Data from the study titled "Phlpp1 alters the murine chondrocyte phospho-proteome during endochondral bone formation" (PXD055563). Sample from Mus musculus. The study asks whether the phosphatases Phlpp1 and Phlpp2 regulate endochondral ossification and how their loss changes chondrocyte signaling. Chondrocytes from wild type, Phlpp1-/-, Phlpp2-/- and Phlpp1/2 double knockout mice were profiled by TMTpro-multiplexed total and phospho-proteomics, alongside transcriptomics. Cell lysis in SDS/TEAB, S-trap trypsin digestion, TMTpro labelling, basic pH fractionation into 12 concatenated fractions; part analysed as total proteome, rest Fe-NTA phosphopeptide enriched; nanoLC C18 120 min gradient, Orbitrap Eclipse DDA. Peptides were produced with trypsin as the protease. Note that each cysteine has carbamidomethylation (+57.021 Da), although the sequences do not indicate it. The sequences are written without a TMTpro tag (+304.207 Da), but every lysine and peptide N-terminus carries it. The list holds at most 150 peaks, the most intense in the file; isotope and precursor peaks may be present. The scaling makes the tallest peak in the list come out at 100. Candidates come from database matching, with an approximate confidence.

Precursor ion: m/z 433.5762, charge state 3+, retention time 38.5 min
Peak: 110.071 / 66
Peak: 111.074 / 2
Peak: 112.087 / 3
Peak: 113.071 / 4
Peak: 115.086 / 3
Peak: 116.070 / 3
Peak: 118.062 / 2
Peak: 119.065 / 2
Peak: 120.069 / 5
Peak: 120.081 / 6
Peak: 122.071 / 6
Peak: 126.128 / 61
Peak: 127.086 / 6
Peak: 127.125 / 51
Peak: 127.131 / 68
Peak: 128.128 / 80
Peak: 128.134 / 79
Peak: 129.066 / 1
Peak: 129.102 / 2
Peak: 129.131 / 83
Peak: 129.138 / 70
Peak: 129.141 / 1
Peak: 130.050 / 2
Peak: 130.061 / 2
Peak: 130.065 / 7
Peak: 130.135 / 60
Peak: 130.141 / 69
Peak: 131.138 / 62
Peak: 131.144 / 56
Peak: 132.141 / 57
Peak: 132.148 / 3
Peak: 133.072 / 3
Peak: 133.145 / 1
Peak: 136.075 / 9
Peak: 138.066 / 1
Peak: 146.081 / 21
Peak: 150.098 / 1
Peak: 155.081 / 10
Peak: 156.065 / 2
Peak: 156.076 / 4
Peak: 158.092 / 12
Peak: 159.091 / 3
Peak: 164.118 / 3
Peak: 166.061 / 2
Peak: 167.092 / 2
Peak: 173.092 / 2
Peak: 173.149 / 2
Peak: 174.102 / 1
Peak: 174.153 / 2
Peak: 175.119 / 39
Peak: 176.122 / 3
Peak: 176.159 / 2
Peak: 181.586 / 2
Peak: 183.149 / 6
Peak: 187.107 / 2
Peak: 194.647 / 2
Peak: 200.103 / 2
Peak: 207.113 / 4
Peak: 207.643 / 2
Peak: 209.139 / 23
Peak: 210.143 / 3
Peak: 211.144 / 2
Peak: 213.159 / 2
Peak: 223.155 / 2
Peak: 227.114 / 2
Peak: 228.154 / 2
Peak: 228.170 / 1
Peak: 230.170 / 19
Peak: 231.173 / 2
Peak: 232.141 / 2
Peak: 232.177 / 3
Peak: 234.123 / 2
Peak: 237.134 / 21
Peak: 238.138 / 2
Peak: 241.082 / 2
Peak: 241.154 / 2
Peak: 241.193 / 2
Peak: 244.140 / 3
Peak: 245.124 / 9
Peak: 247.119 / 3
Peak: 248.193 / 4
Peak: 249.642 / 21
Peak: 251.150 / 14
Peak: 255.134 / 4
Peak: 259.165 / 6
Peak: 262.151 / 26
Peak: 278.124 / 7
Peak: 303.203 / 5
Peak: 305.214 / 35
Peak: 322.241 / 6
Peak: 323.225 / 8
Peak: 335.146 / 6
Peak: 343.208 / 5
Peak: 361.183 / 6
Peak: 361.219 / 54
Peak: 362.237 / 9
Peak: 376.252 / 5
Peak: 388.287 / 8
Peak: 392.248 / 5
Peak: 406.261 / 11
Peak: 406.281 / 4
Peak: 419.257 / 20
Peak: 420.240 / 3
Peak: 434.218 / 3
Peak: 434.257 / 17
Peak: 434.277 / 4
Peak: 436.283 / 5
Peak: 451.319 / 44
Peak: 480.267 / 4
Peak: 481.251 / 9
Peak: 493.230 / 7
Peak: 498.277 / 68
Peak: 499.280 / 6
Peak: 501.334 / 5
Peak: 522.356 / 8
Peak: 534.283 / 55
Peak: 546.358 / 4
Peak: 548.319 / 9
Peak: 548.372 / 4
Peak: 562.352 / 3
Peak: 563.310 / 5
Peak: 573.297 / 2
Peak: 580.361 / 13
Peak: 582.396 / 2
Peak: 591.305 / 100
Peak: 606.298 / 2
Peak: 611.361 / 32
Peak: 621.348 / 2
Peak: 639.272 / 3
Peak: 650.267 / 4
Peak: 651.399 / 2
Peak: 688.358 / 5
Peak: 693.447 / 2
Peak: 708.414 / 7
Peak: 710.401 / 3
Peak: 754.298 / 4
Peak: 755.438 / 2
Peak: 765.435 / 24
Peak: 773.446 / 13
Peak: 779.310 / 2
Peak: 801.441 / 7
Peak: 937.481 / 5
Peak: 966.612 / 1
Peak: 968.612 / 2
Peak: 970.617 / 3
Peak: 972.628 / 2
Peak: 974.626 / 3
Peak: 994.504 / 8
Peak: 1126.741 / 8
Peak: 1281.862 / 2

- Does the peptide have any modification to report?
  No, none.

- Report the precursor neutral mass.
  1297.707 Da. Working: subtract the proton mass 1.00728 from the m/z, then multiply by 3.

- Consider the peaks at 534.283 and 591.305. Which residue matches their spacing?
  The gap equals 57.022 and corresponds to glycine (G), which has a residue mass of 57.021.

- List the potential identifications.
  {"GGDGPLHVSR": 0.99}

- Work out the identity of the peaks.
  110.071 imm(H), 111.074 imm(H) isotope, 112.087 imm(R-NH3), 126.128 reporter, 127.086 int. GP-CO, 127.125 reporter, 127.131 reporter, 128.128 reporter, 128.134 reporter, 129.131 reporter, 129.138 reporter, 129.141 reporter, 130.135 reporter, 130.141 reporter, 131.138 reporter, 131.144 reporter, 132.141 reporter, 132.148 reporter, 133.145 reporter, 155.081 int. GP, 158.092 y1-NH3, 175.119 y1, 176.122 y1 isotope, 183.149 int. PL-CO, 187.107 int. VS, 209.139 int. HV-CO, 210.143 int. HV-CO isotope, 211.144 int. PL, 223.155 int. LH-CO, 237.134 int. HV, 238.138 int. HV isotope, 244.140 y2-H2O, 245.124 y2-NH3, 249.642 y4++, 251.150 int. LH, 262.151 y2, 305.214 cleaved tag, 343.208 y3-H2O, 361.219 y3, 362.237 b1, 419.257 b2, 480.267 y4-H2O, 481.251 y4-NH3, 498.277 y4, 499.280 y4 isotope, 534.283 b3, 563.310 a4, 573.297 b4-H2O, 591.305 b4, 611.361 y5, 688.358 b5, 708.414 y6, 765.435 y7, 773.446 a6, 801.441 b6, 937.481 y9

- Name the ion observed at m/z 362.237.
  The m/z 362.237 peak is b1, meaning the first residue (G), charge 1+.

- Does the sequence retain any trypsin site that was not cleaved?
  No missed sites.